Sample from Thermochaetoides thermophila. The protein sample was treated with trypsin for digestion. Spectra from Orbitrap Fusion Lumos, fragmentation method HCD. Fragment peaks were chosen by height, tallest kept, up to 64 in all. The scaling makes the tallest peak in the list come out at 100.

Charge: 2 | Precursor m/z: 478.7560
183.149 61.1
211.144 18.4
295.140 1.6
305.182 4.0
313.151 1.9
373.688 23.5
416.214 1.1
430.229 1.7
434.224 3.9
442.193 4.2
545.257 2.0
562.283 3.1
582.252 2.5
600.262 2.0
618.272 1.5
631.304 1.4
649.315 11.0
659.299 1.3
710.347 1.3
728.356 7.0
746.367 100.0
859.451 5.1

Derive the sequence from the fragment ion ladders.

Precursor neutral mass is 955.497 Da (m/z 478.7560, charge state 2+).

y series from the C-terminal end, starting value H2O + H+ (19.018):
y(n) 305.182: +286.164 = a gap that this step does not resolve
y(n) 434.224: +129.042 = E
y(n) 562.283: +128.059 = Q
y(n) 649.315: +87.032 = S
y(n) 746.367: +97.052 = P
y(n) 859.451: +113.084 = L/I
End of the y ladder to MH+: 97.05 = P

These steps get as far as PLPSQE[286.164], leaving the gaps open. L stands for leucine or isoleucine, which have the same mass.

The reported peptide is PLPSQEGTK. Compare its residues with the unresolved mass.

The gap of 286.164 is GTK, calculated 286.164.
Total: 955.497 Da calculated, 955.497 Da from the precursor.

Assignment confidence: 0.99
Assigned peaks: a2 at 183.149, b2 at 211.144, internal PSQ-18 at 295.140, y3 at 305.182, internal PSQ at 313.151, y7^2+ at 373.688, y4-18 at 416.214, y8^2+ at 430.229, y4 at 434.224, internal PSQE at 442.193, y5-17 at 545.257, y5 at 562.283, internal PSQEGT at 600.262, y6-18 at 631.304, y6 at 649.315, y7-18 at 728.356, y7 at 746.367, y8 at 859.451